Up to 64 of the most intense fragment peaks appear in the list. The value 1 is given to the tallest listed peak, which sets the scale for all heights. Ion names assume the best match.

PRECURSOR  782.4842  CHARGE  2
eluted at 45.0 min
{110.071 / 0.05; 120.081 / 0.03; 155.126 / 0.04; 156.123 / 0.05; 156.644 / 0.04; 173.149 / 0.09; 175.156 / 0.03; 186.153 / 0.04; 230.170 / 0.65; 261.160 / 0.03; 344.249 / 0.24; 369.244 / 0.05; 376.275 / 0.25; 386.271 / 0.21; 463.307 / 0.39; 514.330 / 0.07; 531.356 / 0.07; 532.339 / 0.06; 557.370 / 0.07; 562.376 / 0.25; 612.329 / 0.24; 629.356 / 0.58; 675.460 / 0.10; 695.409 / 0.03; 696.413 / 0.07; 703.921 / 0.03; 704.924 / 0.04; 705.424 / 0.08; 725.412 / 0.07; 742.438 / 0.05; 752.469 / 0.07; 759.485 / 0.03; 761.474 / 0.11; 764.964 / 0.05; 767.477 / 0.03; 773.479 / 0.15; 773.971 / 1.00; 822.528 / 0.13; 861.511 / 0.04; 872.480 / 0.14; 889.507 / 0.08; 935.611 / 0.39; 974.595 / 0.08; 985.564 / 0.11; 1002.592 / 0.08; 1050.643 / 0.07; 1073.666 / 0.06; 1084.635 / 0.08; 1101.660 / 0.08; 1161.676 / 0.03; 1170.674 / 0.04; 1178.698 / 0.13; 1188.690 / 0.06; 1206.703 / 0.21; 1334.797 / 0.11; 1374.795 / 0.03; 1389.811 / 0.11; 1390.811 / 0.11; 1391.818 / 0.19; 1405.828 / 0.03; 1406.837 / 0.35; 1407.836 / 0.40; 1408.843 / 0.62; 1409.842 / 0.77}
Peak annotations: 376.275 = y1, 463.307 = y2, 562.376 = y3, 675.460 = y4, 822.528 = y5, 935.611 = y6, 1050.643 = y7, 1178.698 = y8, 386.271 = b1, 514.330 = b2, 629.356 = b3, 742.438 = b4, 889.507 = b5, 1002.592 = b6, 1101.660 = b7, 1188.690 = b8, 1161.676 = y8-NH3, 612.329 = b3-NH3, 725.412 = b4-NH3, 872.480 = b5-NH3, 985.564 = b6-NH3, 1084.635 = b7-NH3, 1170.674 = b8-H2O, 861.511 = a5, 974.595 = a6, 1073.666 = a7, 773.479 = parent-H2O^2, 773.971 = parent-NH3^2, 261.160 = internal LF, 120.081 = imm F, 230.170 = intact tag
Peptide matches: {"[TMT6plex]-RQDLFIVSK[TMT6plex]": 0.99}
Modifications: a TMT 6/10/11-plex tag on the N-terminus and a TMT 6/10/11-plex tag on K9; Bond coverage: 8 of 8; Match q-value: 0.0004

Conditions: Sampled organism(s): Rattus norvegicus. Digestion: trypsin. Acquired on Q Exactive with HCD.